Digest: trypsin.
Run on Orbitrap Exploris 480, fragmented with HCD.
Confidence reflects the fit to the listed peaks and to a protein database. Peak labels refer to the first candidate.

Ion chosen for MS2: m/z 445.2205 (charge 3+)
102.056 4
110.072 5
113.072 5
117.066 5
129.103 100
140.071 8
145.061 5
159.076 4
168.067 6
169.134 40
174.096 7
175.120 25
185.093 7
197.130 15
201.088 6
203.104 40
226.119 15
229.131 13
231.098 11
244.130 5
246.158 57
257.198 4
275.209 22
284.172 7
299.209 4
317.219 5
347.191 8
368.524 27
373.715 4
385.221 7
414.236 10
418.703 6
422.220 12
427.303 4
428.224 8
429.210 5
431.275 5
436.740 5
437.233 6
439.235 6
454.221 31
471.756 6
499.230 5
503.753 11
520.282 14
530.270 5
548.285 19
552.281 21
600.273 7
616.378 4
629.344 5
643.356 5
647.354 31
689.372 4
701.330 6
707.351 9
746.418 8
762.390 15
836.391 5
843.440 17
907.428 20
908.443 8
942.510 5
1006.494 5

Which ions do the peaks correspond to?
{"y1 +R": 175.120, "y2 +A": 246.158, "y4 +GK": 431.275, "y6 +EM[Oxidation]": 707.351, "y7 +E": 836.391, "y7++": 418.703, "y8 +A": 907.428, "y8++": 454.221, "y9 +V": 1006.494, "y9++": 503.753, "y10++ +P": 552.281, "y10+++": 368.524, "b2 +TE": 231.098, "y2-NH3": 229.131, "y6-CH4SO": 643.356, "y8-CH4SO": 843.440, "y8-CH4SO++": 422.220, "y9-CH4SO": 942.510, "y9-CH4SO++": 471.756, "y10-CH4SO++": 520.282, "a2": 203.104, "imm(E)": 102.056}

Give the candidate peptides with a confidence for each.
TEPVAEEM[Oxidation]GKAR
Assignment confidence: 99%